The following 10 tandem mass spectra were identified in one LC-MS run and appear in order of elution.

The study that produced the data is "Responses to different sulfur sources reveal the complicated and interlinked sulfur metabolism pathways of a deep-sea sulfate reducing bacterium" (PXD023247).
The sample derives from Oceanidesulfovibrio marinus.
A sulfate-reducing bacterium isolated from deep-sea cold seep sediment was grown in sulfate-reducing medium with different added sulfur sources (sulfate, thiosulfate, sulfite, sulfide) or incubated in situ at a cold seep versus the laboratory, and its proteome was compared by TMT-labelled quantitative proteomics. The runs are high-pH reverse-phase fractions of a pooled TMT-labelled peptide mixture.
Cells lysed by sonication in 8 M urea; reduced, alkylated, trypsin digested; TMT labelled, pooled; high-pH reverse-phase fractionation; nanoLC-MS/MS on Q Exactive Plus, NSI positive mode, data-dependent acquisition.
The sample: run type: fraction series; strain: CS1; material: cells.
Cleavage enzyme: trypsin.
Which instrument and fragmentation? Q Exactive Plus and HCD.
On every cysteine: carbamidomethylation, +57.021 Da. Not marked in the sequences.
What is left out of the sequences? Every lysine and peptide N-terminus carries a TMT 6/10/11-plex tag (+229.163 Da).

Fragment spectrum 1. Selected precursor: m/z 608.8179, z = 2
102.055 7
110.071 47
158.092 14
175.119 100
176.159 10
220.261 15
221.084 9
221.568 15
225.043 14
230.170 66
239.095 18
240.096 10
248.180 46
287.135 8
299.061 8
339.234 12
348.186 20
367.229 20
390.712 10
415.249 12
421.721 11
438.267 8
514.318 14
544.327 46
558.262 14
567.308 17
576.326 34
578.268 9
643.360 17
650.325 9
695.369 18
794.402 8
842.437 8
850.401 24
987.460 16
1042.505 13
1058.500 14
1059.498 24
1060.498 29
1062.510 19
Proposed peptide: HAEQFAER 99%
Peak annotations: 102.055 is imm(E), 110.071 is imm(H), 158.092 is y1-NH3+, 175.119 is y1+, 230.170 is cleaved tag, 287.135 is y2-NH3+, 339.234 is a1+, 348.186 is b4++, 367.229 is b1+, 421.721 is b5++, 438.267 is b2+, 567.308 is b3+, 650.325 is y5+, 695.369 is b4+, 842.437 is b5+, 850.401 is y7+, 1042.505 is b7+

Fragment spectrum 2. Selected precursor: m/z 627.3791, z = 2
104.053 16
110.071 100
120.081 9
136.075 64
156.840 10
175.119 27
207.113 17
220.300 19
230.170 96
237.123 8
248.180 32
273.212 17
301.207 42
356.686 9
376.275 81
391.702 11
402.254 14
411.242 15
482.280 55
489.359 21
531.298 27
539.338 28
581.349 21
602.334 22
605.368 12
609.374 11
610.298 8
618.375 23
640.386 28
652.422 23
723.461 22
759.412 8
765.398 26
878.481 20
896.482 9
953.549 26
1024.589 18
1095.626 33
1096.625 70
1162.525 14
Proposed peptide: ATEAYLK 99%
Peak annotations: 136.075 is imm(Y), 230.170 is cleaved tag, 273.212 is a1+, 301.207 is b1+, 376.275 is y1+, 402.254 is b2+, 489.359 is y2+, 531.298 is b3+, 602.334 is b4+, 618.375 is parent-H2O++, 652.422 is y3+, 723.461 is y4+, 765.398 is b5+, 878.481 is b6+, 953.549 is y6+

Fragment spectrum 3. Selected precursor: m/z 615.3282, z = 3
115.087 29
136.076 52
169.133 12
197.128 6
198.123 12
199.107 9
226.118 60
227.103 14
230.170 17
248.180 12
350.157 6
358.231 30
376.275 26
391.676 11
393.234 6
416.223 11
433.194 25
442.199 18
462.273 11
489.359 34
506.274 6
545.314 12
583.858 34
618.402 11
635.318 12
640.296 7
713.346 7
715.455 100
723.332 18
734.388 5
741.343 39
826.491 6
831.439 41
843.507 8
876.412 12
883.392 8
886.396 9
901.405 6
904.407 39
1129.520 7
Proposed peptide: YCSTYPQPELK 99%
Peak annotations: 136.076 is imm(Y), 198.123 is int(PQ-CO), 199.107 is int(PE-CO), 226.118 is int(PQ), 227.103 is int(PE), 230.170 is cleaved tag, 358.231 is y4++, 376.275 is y1+, 393.234 is b1+, 462.273 is y6-NH3++, 489.359 is y2+, 618.402 is y3+, 640.296 is b3+, 713.346 is a4+, 715.455 is y4+, 723.332 is b4-H2O+, 741.343 is b4+, 826.491 is y5-NH3+, 843.507 is y5+, 876.412 is a5+, 886.396 is b5-H2O+, 904.407 is b5+, 1129.520 is b7+
Probable co-eluting peptide: HCDGTTIPVEISMR, charge 3, m/z 615.65; its peaks: 506.274 is y4+, 635.318 is y5+, 734.388 is y6+, 831.439 is y7+, 901.405 is b6+

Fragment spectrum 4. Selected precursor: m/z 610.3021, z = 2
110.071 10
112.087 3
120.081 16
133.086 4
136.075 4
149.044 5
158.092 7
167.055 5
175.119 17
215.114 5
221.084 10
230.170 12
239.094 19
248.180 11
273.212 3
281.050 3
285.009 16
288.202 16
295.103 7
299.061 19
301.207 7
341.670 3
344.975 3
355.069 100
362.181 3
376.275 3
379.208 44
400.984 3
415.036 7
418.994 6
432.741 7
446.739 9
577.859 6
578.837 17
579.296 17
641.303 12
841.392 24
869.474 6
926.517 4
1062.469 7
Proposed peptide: AYDFDFGR 98%
Peak annotations: 112.087 is imm(R-NH3), 120.081 is imm(F), 136.075 is imm(Y), 158.092 is y1-NH3+, 175.119 is y1+, 215.114 is y2-NH3+, 230.170 is cleaved tag, 273.212 is a1+, 301.207 is b1+, 362.181 is y3-NH3+, 379.208 is y3+, 579.296 is b3+, 641.303 is y5+, 841.392 is b5+

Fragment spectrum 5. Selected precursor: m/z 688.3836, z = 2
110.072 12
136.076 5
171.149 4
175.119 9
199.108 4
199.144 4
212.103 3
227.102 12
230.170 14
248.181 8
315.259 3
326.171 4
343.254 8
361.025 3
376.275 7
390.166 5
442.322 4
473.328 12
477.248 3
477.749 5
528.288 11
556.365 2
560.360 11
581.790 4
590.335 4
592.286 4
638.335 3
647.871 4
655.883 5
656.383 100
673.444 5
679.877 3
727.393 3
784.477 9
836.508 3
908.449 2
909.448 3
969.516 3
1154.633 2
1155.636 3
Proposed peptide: LVNLDM(+15.99)VGNR 90%
Peak annotations: 175.119 is y1+, 230.170 is cleaved tag, 315.259 is a1+, 343.254 is b1+, 442.322 is b2+, 528.288 is y5-CH4SO+, 556.365 is b3+, 592.286 is y5+, 656.383 is parent-CH4SO++, 784.477 is b5+, 969.516 is y9-CH4SO+

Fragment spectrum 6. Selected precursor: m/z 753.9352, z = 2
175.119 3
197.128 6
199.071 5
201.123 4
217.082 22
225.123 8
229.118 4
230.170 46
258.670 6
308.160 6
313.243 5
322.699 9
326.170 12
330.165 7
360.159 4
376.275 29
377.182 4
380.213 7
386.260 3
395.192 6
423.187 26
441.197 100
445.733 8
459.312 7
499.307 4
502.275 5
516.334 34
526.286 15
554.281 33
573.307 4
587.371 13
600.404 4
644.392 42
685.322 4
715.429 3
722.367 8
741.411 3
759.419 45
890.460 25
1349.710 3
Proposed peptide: EVDTLACLK 90%
Peak annotations: 230.170 is cleaved tag, 376.275 is y1+, 573.307 is b3+

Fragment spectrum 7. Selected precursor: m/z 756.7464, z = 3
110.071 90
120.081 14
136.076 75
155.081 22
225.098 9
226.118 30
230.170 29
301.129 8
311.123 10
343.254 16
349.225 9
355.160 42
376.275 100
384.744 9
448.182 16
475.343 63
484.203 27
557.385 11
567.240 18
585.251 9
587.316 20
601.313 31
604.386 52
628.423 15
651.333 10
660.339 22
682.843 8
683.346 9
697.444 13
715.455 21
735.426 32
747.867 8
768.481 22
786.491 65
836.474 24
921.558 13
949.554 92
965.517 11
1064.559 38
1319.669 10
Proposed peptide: ITIASAYPGAEETMEVK 99%
Peak annotations: 136.076 is imm(Y), 155.081 is int(PG), 226.118 is int(PGA), 230.170 is cleaved tag, 343.254 is b1+, 355.160 is int(PGAE), 376.275 is y1+, 475.343 is y2+, 484.203 is int(PGAEE), 557.385 is b3+, 585.251 is int(PGAEET), 604.386 is y3+, 628.423 is b4+, 651.333 is y10-H2O++, 660.339 is y10++, 697.444 is b5-H2O+, 715.455 is b5+, 735.426 is y4+, 768.481 is b6-H2O+, 786.491 is b6+, 836.474 is y5+, 921.558 is a7+, 949.554 is b7+, 965.517 is y6+, 1319.669 is y10+

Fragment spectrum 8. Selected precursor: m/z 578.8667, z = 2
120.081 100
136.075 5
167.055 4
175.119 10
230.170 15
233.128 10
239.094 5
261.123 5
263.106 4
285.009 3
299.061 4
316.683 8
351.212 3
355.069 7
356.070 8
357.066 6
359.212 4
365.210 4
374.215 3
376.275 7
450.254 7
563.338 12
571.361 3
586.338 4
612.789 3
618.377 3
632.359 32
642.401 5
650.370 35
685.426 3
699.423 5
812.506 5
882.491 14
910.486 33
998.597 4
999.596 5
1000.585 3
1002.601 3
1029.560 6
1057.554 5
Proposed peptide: ELNLLLGR 90%
Peak annotations: 175.119 is y1+, 230.170 is cleaved tag, 359.212 is b1+, 586.338 is b3+, 699.423 is b4+, 812.506 is b5+

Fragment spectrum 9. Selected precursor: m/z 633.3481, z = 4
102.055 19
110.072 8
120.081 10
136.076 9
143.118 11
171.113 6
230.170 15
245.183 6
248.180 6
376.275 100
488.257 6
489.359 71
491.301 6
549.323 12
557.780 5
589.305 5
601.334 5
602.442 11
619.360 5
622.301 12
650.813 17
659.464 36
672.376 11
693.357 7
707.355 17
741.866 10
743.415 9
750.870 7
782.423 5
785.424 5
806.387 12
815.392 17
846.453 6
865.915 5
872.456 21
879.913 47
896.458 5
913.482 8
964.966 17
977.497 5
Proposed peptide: GYVPAEMHEGLSEEIGLIK 99%
Peak annotations: 102.055 is imm(E), 110.072 is imm(H), 136.076 is imm(Y), 143.118 is int(GL-CO), 171.113 is int(GL), 230.170 is cleaved tag, 245.183 is y2++, 376.275 is y1+, 489.359 is y2+, 549.323 is b3+, 557.780 is b8++, 602.442 is y3+, 622.301 is b9++, 650.813 is b10++, 659.464 is y4+, 707.355 is b11++, 741.866 is b12-H2O++, 750.870 is b12++, 806.387 is b13-H2O++, 815.392 is b13++, 846.453 is b6+, 879.913 is b14++, 964.966 is b16++, 977.497 is b7+

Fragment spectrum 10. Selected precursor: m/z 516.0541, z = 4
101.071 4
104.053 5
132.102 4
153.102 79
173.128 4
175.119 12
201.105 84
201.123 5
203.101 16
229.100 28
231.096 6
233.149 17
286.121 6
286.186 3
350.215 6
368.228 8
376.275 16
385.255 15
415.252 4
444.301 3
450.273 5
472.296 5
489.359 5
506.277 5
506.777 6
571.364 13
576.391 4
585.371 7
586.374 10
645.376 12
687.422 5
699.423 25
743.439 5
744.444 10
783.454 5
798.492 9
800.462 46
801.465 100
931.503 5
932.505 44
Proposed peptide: SLTNLAAVAEAGGTSLK 90%
Peak annotations: 376.275 is y1+, 489.359 is y2+, 576.391 is y3+, 645.376 is b4+